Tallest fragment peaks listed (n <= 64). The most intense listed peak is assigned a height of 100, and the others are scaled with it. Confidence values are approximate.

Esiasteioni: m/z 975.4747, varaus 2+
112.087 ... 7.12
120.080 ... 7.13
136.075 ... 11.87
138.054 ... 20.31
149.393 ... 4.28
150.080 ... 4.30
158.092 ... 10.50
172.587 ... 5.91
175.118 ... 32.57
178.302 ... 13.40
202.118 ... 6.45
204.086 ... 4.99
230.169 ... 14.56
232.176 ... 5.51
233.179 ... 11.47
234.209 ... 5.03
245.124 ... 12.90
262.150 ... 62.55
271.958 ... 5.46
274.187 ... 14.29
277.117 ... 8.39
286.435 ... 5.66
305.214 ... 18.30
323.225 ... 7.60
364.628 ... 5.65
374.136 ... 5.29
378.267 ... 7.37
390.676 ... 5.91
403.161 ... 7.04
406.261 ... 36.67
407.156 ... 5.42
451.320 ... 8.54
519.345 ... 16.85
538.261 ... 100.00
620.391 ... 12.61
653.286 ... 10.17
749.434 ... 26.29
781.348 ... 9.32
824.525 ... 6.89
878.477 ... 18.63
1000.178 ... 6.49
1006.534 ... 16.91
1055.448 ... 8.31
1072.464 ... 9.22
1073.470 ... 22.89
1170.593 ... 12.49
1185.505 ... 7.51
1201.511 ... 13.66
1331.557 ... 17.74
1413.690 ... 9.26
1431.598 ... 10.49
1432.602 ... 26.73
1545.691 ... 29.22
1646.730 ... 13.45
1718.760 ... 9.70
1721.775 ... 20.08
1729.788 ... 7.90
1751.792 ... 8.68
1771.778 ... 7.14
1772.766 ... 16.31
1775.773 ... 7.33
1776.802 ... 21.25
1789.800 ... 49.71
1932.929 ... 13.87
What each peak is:
| m/z | ion |
|---|---|
| 175.118 | y1 +R |
| 262.150 | y2 +S |
| 538.261 | y4 +FE |
| 653.286 | y5 +D |
| 781.348 | y6 +Q |
| 1072.464 | y8 +QY |
| 1201.511 | y9 +E |
| 1431.598 | y11 +TE |
| 406.261 | b1 +(+304.21)-T |
| 519.345 | b2 +L |
| 620.391 | b3 +T |
| 749.434 | b4 +E |
| 878.477 | b5 +E |
| 1006.534 | b6 +Q |
| 158.092 | y1-NH3 |
| 245.124 | y2-NH3 |
| 1055.448 | y8-NH3 |
| 378.267 | a1 |
| 277.117 | int(FE) |
| 407.156 | int(YQD) |
| 112.087 | imm. R-NH3 |
| 120.080 | imm. F |
| 136.075 | imm. Y |
| 305.214 | whole tag |
Putative IDs:
1) (+304.21)-TLTEEQYQDFESR: confident, 99%
PTMs: a TMTpro tag on the N-terminus; Monoisotopic mass: 1948.9339 Da; Explained intensity: 50%; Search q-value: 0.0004; From protein: Probable phospholipid-transporting ATPase IIB (Atp9b, P98195); Residues: 693-705; Species: Mus musculus; Neutral mass: 1948.935 Da

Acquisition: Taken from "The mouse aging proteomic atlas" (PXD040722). This one is from Mus musculus. Tissue pulverised in liquid nitrogen; whole-tissue lysate in Laemmli buffer or low-soluble fraction after SDS/water washes; S-Trap trypsin digestion, TMT16plex labelling, high-pH RP fractionation; nano-LC C18 on Orbitrap Fusion Lumos, positive DDA. Conditions of this sample: strain: C57BL/6J; genotype: wild type; mixed in run: ages 6, 15, 24 and 30 months. Protease: trypsin. Instrument | Orbitrap Fusion Lumos.